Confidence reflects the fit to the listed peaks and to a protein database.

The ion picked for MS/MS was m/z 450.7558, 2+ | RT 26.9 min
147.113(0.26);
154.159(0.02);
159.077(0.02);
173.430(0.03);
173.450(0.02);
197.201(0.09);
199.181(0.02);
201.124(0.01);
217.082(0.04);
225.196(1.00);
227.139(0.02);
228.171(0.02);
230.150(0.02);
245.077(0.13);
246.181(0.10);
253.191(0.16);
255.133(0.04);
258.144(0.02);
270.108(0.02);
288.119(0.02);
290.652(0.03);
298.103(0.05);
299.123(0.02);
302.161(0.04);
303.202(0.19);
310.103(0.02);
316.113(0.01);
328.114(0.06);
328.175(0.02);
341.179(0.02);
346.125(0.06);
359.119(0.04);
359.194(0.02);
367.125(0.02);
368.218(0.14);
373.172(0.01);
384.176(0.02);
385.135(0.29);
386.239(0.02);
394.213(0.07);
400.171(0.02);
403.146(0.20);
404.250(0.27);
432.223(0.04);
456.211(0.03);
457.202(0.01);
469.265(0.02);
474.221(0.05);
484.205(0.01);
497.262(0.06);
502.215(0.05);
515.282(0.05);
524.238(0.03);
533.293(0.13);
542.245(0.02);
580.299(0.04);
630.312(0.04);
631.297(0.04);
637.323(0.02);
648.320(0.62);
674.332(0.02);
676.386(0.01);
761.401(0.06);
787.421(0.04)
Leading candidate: (+26)-IIDETGVK
Match probability: 80%
Marked peaks: 225.196 (a2) | 648.320 (y6) | 404.250 (y4) | 147.113 (y1) | 403.146 (int DETG) | 303.202 (y3) | 253.191 (b2) | 368.218 (b3) | 245.077 (int DE) | 533.293 (y5) | 246.181 (y2) | 761.401 (y7) | 328.114 (int DET-H2O) | 346.125 (int DET) | 497.262 (b4) | 515.282 (y5-H2O) | 630.312 (y6-H2O) | 580.299 (b5-H2O) | 217.082 (int DE-CO) | 631.297 (y6-NH3) | 637.323 (b6-H2O) | 159.077 (int TG) | 258.144 (y5-H2O 2+) | 469.265 (a4) | 228.171 (y2-H2O) | 386.239 (y4-H2O) | 288.119 (int ETG) | 270.108 (int ETG-H2O)

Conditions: This sample is of Clostridioides difficile 630 origin. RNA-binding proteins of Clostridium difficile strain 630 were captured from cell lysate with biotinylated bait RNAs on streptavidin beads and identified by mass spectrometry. Recorded for this sample: strain: 630; material: cell lysate; extract: RNA-bait pull-down eluate (streptavidin beads). The digestion used trypsin. These are HCD spectra acquired on Orbitrap Fusion.